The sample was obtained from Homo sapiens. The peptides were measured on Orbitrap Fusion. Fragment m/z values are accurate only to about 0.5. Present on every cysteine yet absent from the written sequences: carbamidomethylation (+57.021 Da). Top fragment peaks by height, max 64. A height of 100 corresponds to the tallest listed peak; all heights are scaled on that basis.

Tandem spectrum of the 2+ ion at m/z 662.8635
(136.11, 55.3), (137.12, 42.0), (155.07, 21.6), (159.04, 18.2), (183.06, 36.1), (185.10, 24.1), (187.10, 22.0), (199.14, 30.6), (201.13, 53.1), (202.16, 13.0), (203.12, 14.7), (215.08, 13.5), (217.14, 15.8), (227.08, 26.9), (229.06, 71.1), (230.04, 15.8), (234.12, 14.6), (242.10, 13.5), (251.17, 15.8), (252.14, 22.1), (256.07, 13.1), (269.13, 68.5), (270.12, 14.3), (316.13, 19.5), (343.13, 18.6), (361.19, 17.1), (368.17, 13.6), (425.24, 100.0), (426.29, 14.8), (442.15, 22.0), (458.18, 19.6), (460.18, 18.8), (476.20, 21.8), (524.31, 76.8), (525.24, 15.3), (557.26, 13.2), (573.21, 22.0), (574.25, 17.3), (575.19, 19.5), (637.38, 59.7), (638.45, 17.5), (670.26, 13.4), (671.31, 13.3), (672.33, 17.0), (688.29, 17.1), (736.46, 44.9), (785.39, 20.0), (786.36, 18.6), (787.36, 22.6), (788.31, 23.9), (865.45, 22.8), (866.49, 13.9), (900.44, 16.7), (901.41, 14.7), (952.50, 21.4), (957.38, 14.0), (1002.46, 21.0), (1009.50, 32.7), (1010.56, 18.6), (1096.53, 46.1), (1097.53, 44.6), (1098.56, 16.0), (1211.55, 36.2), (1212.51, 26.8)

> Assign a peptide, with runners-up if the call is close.
1. IDSGSEVIVGVNK[+8.0142] 0.99

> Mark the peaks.
155.07 is y1+; 201.13 is a2+; 229.06 is b2+; 251.17 is y2-H2O+; 252.14 is y2-NH3+; 269.13 is y2+; 316.13 is b3+; 368.17 is y3+; 425.24 is y4+; 426.29 is y4+ isotope; 442.15 is b5-H2O+; 460.18 is b5+; 524.31 is y5+; 525.24 is y5+ isotope; 637.38 is y6+; 638.45 is y6+ isotope; 670.26 is b7-H2O+; 688.29 is b7+; 736.46 is y7+; 865.45 is y8+; 866.49 is y8+ isotope; 900.44 is b9+; 952.50 is y9+; 957.38 is b10+; 1009.50 is y10+; 1010.56 is y10+ isotope; 1096.53 is y11+; 1211.55 is y12+; 1212.51 is y12+ isotope